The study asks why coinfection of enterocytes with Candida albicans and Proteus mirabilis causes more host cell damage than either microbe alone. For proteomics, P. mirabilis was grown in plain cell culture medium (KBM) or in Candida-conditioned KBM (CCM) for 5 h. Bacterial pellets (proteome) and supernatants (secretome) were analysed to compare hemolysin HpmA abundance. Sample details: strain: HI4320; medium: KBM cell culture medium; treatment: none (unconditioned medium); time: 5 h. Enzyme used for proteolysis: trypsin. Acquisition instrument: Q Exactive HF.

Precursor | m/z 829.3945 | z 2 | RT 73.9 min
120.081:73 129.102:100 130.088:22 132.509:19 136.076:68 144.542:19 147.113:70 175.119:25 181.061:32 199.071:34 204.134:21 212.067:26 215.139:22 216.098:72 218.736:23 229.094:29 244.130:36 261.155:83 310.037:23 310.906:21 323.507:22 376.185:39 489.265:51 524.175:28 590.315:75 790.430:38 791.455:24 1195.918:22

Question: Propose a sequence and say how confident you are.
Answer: SQNNNFYSITLDNK
Certainty: near certain, 99%

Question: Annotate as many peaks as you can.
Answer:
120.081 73 immonium F
129.102 100 y1-18
130.088 22 y1-17
132.509 19 ?
136.076 68 immonium Y
144.542 19 ?
147.113 70 y1
175.119 25 ?
181.061 32 ?
199.071 34 b2-17
204.134 21 ?
212.067 26 ?
215.139 22 int(IT)
216.098 72 b2
218.736 23 ?
229.094 29 int(NN)
244.130 36 y2-17
261.155 83 y2
310.037 23 ?
310.906 21 ?
323.507 22 ?
376.185 39 y3
489.265 51 y4
524.175 28 ?
590.315 75 y5
790.430 38 y7
791.455 24 ?
1195.918 22 ?

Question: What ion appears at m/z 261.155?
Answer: Identity of m/z 261.155: y2 - the last 2 residues (NK), charge 1+.